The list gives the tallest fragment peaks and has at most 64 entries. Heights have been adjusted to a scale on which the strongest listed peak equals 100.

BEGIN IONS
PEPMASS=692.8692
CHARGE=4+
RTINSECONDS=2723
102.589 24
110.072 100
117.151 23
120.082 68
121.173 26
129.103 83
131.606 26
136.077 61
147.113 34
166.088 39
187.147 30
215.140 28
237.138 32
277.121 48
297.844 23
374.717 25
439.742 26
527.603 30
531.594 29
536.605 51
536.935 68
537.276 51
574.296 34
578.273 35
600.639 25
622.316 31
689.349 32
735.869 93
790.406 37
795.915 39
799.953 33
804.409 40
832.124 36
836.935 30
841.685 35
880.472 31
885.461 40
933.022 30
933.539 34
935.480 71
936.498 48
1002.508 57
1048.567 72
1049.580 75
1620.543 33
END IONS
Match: HVGKETLYNEALDHLLGPTYAEAVK
Confidence: 90%
Modifications: none
Formula: C125H194N32O39
Calculated mass: 2767.4181 Da
Backbone bonds with an ion: 8 of 24
Species: Acididesulfobacillus acetoxydans
Peak annotations:
ion	m/z
y1	147.11
y8²⁺	439.74
y9	935.48
y10	1048.57
y18²⁺	1002.51
b2	237.14
b13²⁺	735.87
b14²⁺	804.41
b14³⁺	536.61
b15³⁺	574.30
y1-H2O	129.10
imm. H	110.07
imm. Y	136.08
b14³⁺ 13C	536.94

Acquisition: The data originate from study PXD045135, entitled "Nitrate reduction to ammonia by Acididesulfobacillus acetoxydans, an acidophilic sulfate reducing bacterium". Organism(s): Acididesulfobacillus acetoxydans. Protease for the digest: trypsin. Mass spectrometer: Orbitrap Exploris 480. Fragmentation method: HCD.